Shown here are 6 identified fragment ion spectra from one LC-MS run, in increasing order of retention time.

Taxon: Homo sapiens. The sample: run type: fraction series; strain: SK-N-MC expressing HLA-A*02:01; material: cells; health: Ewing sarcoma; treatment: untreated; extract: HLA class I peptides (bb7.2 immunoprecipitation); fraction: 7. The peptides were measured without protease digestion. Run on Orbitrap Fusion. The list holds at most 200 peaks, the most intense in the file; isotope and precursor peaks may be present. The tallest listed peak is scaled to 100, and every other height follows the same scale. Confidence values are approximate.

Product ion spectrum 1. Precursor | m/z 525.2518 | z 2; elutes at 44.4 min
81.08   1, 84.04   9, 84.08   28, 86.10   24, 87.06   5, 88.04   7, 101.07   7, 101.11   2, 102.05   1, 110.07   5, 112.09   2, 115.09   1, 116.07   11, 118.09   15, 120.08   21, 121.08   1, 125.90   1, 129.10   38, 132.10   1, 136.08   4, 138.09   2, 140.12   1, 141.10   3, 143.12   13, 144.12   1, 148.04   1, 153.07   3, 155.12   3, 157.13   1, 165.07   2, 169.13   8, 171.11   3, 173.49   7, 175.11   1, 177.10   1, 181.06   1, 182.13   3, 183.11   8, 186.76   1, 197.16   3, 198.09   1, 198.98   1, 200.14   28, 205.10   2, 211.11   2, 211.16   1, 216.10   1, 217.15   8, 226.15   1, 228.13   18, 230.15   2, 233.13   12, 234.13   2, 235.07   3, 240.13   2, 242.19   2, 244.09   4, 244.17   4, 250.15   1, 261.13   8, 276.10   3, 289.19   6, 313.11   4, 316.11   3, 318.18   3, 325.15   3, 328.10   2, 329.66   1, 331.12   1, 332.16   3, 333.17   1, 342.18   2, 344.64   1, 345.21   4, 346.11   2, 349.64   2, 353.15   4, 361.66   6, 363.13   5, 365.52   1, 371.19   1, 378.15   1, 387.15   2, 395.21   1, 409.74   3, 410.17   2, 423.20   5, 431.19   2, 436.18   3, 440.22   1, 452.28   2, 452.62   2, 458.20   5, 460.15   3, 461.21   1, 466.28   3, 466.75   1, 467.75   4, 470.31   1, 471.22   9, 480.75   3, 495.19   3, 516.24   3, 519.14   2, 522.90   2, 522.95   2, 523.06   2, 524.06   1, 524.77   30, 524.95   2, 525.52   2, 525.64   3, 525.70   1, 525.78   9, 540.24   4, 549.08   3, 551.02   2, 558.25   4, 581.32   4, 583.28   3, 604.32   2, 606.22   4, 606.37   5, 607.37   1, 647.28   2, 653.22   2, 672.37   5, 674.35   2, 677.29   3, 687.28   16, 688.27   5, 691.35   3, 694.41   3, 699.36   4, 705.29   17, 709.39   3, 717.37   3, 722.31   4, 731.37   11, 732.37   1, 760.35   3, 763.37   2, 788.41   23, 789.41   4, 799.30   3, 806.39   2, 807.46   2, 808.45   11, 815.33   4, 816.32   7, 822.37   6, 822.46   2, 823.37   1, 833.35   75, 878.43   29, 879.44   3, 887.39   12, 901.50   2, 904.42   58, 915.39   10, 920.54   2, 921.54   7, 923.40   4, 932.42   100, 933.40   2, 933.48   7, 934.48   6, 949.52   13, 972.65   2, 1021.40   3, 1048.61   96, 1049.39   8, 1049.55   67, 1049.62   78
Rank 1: NLNESM(ox)QVV - confident
Ion assignments:
- b8, 932.42
- b7, 833.35
- a8, 904.42
- a2, 200.14
- imm L/I, 86.10
- b2, 228.13
- b6, 705.29
- b6-H2O, 687.28
- y1, 118.09
- b8-NH3, 915.39
- imm E-H2O, 84.04
- b4, 471.22
- y2, 217.15
- imm Q, 101.07
- b7-NH3, 816.32
- y7, 822.37
- int SM(ox)Q, 363.13
- b6-NH3, 688.27
- a1, 87.06
- b5, 558.25
- y3, 345.21
- b5-H2O, 540.24
- b7-H2O, 815.33
- int NES-H2O, 313.11
- a6, 677.29
- b3-NH3, 325.15
- p-H2O++, 516.24
- b2-NH3, 211.11
- b3, 342.18
- imm E, 102.05
- int NES, 331.12
- y7 13C, 823.37
Probable second peptide in the scan: M(ox)LAEDAIKAA (2+, m/z 524.77): b2 261.13, y3 289.19, b3 332.16, b4 461.21, y7 717.37, b7 760.35, y8 788.41, y9 901.50

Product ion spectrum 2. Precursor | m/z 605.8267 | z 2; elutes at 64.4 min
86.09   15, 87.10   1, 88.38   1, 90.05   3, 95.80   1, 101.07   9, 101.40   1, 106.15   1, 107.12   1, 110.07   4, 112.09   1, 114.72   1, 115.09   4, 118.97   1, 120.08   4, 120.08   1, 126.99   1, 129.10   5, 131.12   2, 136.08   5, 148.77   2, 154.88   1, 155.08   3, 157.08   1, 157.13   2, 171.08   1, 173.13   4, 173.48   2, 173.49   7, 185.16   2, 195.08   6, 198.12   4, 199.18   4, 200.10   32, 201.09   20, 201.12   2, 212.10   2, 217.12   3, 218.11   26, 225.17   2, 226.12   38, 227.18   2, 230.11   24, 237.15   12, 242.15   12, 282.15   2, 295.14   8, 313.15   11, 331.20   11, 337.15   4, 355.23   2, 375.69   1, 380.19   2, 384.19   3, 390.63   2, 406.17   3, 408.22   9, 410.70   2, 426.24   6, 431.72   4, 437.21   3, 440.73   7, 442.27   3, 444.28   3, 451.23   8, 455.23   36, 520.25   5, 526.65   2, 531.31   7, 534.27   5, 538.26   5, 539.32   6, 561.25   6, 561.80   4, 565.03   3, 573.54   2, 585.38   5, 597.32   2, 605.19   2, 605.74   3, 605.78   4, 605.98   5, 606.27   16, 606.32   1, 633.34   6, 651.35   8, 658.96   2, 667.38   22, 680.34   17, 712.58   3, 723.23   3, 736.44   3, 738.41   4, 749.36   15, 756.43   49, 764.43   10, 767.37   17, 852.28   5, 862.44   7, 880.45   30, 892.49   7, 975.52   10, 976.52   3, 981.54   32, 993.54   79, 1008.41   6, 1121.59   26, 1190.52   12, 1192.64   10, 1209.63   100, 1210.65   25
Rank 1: TQPQPQSLLQA - confident
Ion assignments:
- b9, 993.54
- y7, 756.43
- int QP, 226.12
- b4, 455.23
- y2-H2O, 200.10
- y9, 981.54
- b8, 880.45
- y2, 218.11
- b10, 1121.59
- p, 1210.65
- b2, 230.11
- int PQSLLQ, 667.38
- y2-NH3, 201.09
- b7, 767.37
- b6, 680.34
- imm L/I, 86.09
- b7-H2O, 749.36
- int LQ, 242.15
- y3, 331.20
- int PQS, 313.15
- imm Q, 101.07
- int PQS-H2O, 295.14
- int PQPQSL, 651.35
- int QPQP, 451.23
- b8-H2O, 862.44
- y5, 531.31
- int PQSL, 426.24
- int PQSLL, 539.32
- int PQPQS, 538.26
- int SL-CO, 173.13
- int LL-CO, 199.18
- y7-H2O, 738.41
- int QP-CO, 198.12
- y4, 444.28
- b4-H2O, 437.21
- y1, 90.05
- int QSLL, 442.27
- int LLQ, 355.23
- int LL, 227.18
- int SL, 201.12
- b2-H2O, 212.10
- imm L/I 13C, 87.10

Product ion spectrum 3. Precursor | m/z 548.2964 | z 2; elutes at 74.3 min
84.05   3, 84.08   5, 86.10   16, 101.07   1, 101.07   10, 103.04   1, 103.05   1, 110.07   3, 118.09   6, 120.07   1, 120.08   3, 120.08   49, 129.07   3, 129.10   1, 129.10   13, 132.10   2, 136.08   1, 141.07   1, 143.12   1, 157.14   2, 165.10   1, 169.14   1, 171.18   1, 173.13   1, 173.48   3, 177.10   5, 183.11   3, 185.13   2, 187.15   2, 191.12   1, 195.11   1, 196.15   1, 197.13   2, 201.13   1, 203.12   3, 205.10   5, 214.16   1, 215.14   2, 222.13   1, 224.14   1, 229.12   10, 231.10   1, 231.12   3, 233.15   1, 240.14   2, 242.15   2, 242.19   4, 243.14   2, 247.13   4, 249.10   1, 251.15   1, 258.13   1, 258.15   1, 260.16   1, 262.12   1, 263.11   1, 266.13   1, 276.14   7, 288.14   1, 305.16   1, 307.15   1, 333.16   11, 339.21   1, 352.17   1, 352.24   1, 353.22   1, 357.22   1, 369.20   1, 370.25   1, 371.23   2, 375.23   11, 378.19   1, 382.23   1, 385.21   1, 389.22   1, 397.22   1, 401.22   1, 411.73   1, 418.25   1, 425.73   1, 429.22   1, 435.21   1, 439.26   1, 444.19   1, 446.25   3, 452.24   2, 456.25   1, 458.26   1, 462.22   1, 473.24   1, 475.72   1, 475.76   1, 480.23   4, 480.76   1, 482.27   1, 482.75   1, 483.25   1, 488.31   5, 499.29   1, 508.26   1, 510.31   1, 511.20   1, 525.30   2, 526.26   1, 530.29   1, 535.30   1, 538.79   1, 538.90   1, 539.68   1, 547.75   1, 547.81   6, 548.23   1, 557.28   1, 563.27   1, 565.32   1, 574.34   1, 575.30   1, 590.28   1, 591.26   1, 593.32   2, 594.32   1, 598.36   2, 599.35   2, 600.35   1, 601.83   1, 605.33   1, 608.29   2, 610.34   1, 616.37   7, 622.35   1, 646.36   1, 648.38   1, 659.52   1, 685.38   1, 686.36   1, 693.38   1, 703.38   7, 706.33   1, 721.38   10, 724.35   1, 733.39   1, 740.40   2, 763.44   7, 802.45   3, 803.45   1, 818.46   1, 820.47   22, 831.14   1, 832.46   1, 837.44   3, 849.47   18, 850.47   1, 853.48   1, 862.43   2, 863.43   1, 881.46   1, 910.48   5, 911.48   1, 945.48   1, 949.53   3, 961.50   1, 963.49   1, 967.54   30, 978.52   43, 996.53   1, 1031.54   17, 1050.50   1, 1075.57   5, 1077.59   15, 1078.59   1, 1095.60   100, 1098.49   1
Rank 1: GAFGFQLKEV - confident
Ion assignments:
- p, 1095.60
- imm F, 120.08
- b9, 978.52
- y8, 967.54
- y7, 820.47
- b8, 849.47
- imm L/I, 86.10
- b4, 333.16
- y3, 375.23
- a2, 101.07
- b7, 721.38
- y2-H2O, 229.12
- y6, 763.44
- b3, 276.14
- y5, 616.37
- y1, 118.09
- int FG, 205.10
- y4, 488.31
- int FG-CO, 177.10
- imm K-NH3, 84.08
- y2, 247.13
- int LK, 242.19
- b5, 480.23
- imm E-H2O, 84.05
- y8-H2O, 949.53
- int GFQL, 446.25
- y7-H2O, 802.45
- b2, 129.07
- int QL, 242.15
- b6, 608.29
- y5-H2O, 598.36
- int KE-H2O, 240.14
- a5, 452.24
- y5-NH3, 599.35
- int LKE, 371.23
- b9-H2O++, 480.76
- int QL-CO, 214.16
- a4, 305.16
- int LKE-H2O, 353.22
- int FGF, 352.17
- int QLK, 370.25
- int KE, 258.15
- a7, 693.38
- b3-H2O, 258.13
- int FQL, 389.22
- b5-H2O, 462.22
- y6++, 382.23
- b6-NH3, 591.26
- y3-H2O, 357.22
- b6-H2O, 590.28
- y5-NH3 13C, 600.35
- y7-H2O 13C, 803.45
Probable second peptide in the scan: ELLTELHQL (2+, m/z 548.31): y1 132.10, b2 243.14, y2 260.16, y3 397.22, y4 510.31, y6 740.40, y7 853.48

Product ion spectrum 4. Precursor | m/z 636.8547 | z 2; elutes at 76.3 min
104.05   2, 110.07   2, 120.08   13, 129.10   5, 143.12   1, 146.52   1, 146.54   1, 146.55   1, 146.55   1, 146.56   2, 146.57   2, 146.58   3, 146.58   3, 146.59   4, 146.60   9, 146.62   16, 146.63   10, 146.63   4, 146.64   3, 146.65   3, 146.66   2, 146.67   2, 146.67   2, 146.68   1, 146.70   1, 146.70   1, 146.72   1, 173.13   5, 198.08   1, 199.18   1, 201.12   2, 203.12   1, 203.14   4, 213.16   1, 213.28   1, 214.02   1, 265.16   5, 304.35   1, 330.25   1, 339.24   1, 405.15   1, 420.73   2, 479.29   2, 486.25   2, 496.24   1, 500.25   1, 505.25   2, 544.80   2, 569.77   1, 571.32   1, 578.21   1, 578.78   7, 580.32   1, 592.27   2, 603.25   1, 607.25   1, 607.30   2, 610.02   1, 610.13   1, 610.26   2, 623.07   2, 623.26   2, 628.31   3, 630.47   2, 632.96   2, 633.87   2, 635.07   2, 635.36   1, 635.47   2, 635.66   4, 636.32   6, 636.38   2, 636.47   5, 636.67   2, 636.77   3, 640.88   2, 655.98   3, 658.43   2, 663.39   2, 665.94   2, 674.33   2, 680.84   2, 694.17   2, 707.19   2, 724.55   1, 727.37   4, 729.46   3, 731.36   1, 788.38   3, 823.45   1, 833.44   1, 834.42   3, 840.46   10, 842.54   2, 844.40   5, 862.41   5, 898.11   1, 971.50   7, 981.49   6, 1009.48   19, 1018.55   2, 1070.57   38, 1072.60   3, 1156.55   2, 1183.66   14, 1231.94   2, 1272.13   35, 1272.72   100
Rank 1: KQQDLNIMVLA - confident
Ion assignments:
- b9, 1070.57
- b10, 1183.66
- b7, 840.46
- b8, 971.50
- y2, 203.14
- b6, 727.37
- b7++, 420.73
- b8++, 486.25
- imm M, 104.05
- b4, 500.25
Probable second peptide in the scan: RIMSGESTFFV (2+, m/z 637.32): y2 265.16, b6 674.33, b8 862.41, b9 1009.48, b10 1156.55

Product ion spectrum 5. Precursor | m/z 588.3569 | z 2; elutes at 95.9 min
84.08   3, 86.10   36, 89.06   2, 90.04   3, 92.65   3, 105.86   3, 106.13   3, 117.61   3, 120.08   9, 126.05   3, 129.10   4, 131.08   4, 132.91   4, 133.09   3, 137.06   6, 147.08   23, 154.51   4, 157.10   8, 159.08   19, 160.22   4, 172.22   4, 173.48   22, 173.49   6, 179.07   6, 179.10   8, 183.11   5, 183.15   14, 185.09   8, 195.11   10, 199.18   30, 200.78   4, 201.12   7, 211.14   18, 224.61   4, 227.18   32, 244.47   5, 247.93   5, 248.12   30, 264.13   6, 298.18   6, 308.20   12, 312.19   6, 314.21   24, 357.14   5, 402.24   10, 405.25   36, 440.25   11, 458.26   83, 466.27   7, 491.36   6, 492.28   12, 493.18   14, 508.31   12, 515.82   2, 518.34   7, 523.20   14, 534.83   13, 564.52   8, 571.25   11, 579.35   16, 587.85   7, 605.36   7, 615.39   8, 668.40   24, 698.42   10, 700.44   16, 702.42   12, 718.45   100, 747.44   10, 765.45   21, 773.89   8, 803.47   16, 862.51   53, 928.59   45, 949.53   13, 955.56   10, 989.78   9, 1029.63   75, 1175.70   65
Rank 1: LLSPPPLPLTGA - confident
Ion assignments:
- b7, 718.45
- y5, 458.26
- b10, 1029.63
- p, 1175.70
- y9, 862.51
- b9, 928.59
- imm L/I, 86.10
- int PPPL, 405.25
- b2, 227.18
- y3, 248.12
- a2, 199.18
- b3, 314.21
- y7, 668.40
- y2, 147.08
- y8, 765.45
- int TG, 159.08
- int PL, 211.14
- b7-H2O, 700.44
- p-H2O++, 579.35
- int PL-CO, 183.15
- y10, 949.53
- int PPL, 308.20
- b5, 508.31
- y5-H2O, 440.25
- int PP, 195.11
- y8-H2O, 747.44
- int PPPLPL, 615.39
- int SP, 185.09
- int SP-CO, 157.10
- int LS, 201.12
- int LSP, 298.18
- int PLT, 312.19
- int LS-H2O, 183.11
- int TG-CO, 131.08

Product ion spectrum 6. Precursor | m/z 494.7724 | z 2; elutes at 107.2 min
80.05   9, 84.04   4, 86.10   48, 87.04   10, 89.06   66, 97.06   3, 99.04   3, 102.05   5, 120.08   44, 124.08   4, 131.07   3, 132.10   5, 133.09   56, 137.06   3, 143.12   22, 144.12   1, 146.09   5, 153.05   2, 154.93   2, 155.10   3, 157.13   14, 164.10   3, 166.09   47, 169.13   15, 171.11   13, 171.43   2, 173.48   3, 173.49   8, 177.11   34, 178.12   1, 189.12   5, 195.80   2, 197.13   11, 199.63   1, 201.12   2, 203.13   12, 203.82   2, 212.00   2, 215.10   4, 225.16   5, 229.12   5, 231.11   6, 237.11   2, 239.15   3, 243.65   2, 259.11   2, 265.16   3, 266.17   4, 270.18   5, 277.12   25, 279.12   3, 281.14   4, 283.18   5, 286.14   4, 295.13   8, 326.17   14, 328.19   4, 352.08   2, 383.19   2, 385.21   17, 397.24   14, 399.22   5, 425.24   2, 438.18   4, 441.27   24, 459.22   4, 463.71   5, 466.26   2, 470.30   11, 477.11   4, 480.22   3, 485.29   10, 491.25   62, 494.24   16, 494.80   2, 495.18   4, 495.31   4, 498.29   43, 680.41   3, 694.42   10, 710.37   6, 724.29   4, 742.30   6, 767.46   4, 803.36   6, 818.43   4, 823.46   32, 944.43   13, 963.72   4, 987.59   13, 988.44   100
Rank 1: GLVDIPVEF - confident
Ion assignments:
- y4, 491.25
- imm L/I, 86.10
- y1, 166.09
- imm F, 120.08
- b5, 498.29
- b8, 823.46
- y2-H2O, 277.12
- int LVDI, 441.27
- a2, 143.12
- b4, 385.21
- int DIP, 326.17
- b2, 171.11
- a5, 470.30
- b7, 694.42
- y2, 295.13
- imm E, 102.05
- b3, 270.18
- y7, 818.43
- imm E-H2O, 84.04
- int LVD, 328.19
- int VDIP, 425.24
- a2 13C, 144.12